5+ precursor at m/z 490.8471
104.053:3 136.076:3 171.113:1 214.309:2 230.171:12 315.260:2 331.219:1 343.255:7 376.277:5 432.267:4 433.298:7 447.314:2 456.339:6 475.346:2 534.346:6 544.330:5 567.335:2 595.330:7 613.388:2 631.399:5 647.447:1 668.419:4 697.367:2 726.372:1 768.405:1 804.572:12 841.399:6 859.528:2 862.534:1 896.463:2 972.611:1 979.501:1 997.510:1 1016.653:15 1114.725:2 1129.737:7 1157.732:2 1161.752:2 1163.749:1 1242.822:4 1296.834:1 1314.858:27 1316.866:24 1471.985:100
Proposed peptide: [TMT6plex]-AMHQAQTMEGC[Carbamidomethyl]SSPMVVK[TMT6plex]
Est. probability: 90%
Also possible: none in contention
Formula: C96[13C]8H174N26[15N]2O31S4; Calculated monoisotopic mass: 2449.1992 Da; Precursor mass error: -0.0 ppm; Share of listed intensity explained: 10%; Bonds covered: 6 of 17; Source protein: CUGBP Elav-like family member 1 (CELF1, Q92879); Location: 167-184; Residues the ladder does not order: A1-Q4, M8-V16
Fragment ions:
104.053 3 imm M
136.076 3 unassigned
171.113 1 unassigned
214.309 2 unassigned
230.171 12 cleaved tag
315.260 2 unassigned
331.219 1 unassigned
343.255 7 unassigned
376.277 5 y_1
432.267 4 unassigned
433.298 7 unassigned
447.314 2 unassigned
456.339 6 unassigned
475.346 2 y_2
534.346 6 unassigned
544.330 5 unassigned
567.335 2 unassigned
595.330 7 unassigned
613.388 2 unassigned
631.399 5 unassigned
647.447 1 unassigned
668.419 4 unassigned
697.367 2 b_4
726.372 1 unassigned
768.405 1 b_5
804.572 12 unassigned
841.399 6 unassigned
859.528 2 unassigned
862.534 1 unassigned
896.463 2 b_6
972.611 1 unassigned
979.501 1 b_7-H2O
997.510 1 b_7
1016.653 15 unassigned
1114.725 2 unassigned
1129.737 7 unassigned
1157.732 2 unassigned
1161.752 2 unassigned
1163.749 1 unassigned
1242.822 4 unassigned
1296.834 1 unassigned
1314.858 27 unassigned
1316.866 24 unassigned
1471.985 100 unassigned

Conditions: The specimen is from Homo sapiens. The proteins had been digested by trypsin. Source instrument: Q Exactive HF-X. Processing: isotope clusters collapsed and converted to charge 1; other peaks left as measured.